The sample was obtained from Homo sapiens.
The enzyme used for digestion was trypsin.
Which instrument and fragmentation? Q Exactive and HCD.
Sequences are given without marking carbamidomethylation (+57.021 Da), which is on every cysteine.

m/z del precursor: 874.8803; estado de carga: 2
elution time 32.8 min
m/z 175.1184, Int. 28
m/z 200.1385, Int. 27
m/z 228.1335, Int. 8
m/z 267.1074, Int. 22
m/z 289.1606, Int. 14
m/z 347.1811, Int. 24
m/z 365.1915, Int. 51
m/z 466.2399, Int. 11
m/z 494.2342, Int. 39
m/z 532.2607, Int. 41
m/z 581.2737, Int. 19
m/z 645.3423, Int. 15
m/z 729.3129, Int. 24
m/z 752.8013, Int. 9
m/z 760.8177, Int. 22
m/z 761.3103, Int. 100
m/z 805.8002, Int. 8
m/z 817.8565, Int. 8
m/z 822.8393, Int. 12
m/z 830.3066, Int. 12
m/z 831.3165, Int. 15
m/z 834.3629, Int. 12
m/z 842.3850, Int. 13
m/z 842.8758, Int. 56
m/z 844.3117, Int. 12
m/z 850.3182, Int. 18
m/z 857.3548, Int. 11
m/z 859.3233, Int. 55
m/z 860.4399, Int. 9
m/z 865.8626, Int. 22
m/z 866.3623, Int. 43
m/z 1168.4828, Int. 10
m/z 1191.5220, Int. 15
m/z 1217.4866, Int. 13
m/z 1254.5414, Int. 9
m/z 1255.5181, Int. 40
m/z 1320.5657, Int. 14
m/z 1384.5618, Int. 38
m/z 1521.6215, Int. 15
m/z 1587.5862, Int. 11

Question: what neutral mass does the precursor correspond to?
Neutral mass = 2 × (m/z − 1.00728) = 1747.746 Da.

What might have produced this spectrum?
NIHESCM[+15.9949]SQ[+0.9840]IGWNR
Probability correct: 0.95
Other possibilities: n/a

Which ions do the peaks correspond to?
y1 (175.1184), a2 (200.1385), b2 (228.1335), HE internal (267.1074), y2 (289.1606), b3-18 (347.1811), b3 (365.1915), a4 (466.2399), b4 (494.2342), y4 (532.2607), y5 (645.3423), y12-64^2 (729.3129), y12-17^2 (752.8013), y12^2 (761.3103), y13^2 (817.8565), precursor-64^2 (842.8758), precursor-18^2 (865.8626), precursor-17^2 (866.3623), y9 (1168.4828), y10-64 (1191.5220), b10 (1217.4866), y10 (1255.5181), y11-64 (1320.5657), y11 (1384.5618), y12 (1521.6215)